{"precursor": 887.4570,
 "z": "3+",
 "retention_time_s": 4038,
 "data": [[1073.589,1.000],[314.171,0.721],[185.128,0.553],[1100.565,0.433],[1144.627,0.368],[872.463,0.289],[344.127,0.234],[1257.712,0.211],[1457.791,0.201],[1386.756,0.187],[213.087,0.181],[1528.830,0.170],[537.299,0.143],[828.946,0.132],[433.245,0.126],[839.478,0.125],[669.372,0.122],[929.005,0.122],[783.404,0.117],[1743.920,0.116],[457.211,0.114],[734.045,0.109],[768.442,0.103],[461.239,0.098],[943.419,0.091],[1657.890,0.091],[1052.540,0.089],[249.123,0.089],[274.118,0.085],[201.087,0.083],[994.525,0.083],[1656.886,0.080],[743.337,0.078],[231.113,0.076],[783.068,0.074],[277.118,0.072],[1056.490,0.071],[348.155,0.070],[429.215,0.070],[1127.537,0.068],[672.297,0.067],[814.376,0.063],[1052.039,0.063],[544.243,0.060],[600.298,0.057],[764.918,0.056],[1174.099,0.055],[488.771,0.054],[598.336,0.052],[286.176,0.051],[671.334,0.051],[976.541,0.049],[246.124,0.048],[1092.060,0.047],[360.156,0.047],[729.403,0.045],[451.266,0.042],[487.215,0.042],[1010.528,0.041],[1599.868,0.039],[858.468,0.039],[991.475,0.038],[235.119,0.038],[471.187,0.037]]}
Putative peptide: LAEFPDMLSGAAAELAPHAVAFYLR (almost certain)
Modifications: none; Chemical formula: C123H186N30O34S; Bond coverage: 21 of 24; Protein: Arginine--tRNA ligase (argS, Q0KFB0); Location: 519-543; Protein's organism: Cupriavidus necator; Neutral mass: 2659.349 Da; Residues the ladder does not order: L1-A2, Y23-R25
Annotated peaks:
185.128,b2
201.087,int AE
213.087,int PD
235.119,int PH
249.123,int EF-CO
277.118,int EF
286.176,a3
314.171,b3
344.127,int PDM
348.155,int AEF
360.156,int FPD
433.245,a4
451.266,y3
457.211,int PDML
461.239,b4
488.771,y8^2
537.299,y9^2
544.243,int PDMLS
598.336,y4
669.372,y5
729.403,y13^2
764.918,y14^2
768.442,y6
783.068,y22^3
783.404,y22^3 13C
828.946,y16^2
839.478,y7
872.463,y17^2
929.005,y18^2
976.541,y8
994.525,y19^2
1052.039,y20^2
1052.540,y20^2 13C
1073.589,y9
1092.060,y21-NH3^2
1100.565,y21^2
1144.627,y10
1174.099,y22^2
1257.712,y11
1386.756,y12
1457.791,y13
1528.830,y14
1599.868,y15
1656.886,y16
1657.890,y16 13C
1743.920,y17

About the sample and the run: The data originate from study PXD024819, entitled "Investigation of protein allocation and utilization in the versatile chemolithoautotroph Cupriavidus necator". Species: Cupriavidus necator H16. Experimental condition: strain: H16 (DSM 428); genome: GCA_000009285.2; material: whole cells; setting: chemostat steady state; medium: minimal medium, ammonium limitation (fructose carbon source); dilution rate: 0.20 per hour. Proteins were cut into peptides with trypsin. Instrument used: Q Exactive HF. Fragmentation used: HCD.